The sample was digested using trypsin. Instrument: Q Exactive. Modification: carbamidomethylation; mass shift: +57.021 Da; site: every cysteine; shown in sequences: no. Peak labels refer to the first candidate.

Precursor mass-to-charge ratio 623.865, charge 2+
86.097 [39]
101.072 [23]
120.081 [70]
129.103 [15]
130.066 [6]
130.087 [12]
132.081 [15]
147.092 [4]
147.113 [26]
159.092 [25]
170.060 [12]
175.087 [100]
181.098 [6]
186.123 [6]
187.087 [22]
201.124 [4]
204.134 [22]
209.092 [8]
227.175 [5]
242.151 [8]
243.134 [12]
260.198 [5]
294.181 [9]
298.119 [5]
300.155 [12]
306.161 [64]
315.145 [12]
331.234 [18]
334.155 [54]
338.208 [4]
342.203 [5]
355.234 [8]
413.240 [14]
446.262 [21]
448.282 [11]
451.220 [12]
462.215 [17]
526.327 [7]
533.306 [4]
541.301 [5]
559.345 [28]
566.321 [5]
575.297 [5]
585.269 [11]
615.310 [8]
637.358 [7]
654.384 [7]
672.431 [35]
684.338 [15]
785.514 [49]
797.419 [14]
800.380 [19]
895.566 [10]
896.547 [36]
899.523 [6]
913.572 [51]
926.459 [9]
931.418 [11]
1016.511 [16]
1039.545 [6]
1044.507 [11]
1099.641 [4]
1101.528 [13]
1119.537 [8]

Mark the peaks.
120.08 is imm. F, 306.16 is a2, 334.16 is b2, 913.57 is y8, 785.51 is y7, 86.10 is imm. L/I, 896.55 is y8-NH3, 672.43 is y6, 559.35 is y5, 147.11 is y1, 159.09 is imm. W, 101.07 is imm. Q, 446.26 is y4, 331.23 is y3, 462.22 is b3, 129.10 is y1-H2O, 413.24 is int(IIDA), 315.15 is int(WQ), 300.16 is int(IDA), 130.09 is y1-NH3, 448.28 is y8-H2O++, 895.57 is y8-H2O, 355.23 is int(QLI), 242.15 is int(QL), 260.20 is y2, 227.18 is int(LI), 575.30 is b4, 342.20 is int(IID)

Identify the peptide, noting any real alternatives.
1) FWQLIIDALK - 0.99

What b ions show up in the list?
b2, b3 and b4.

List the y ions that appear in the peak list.
y1, y2, y3, y4, y5, y6, y7 and y8.

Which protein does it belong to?
Ribonucleoside hydrolase (rihB, A0A6L9JLJ7), residues 300 to 309.

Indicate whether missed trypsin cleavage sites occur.
Missed cleavages: none.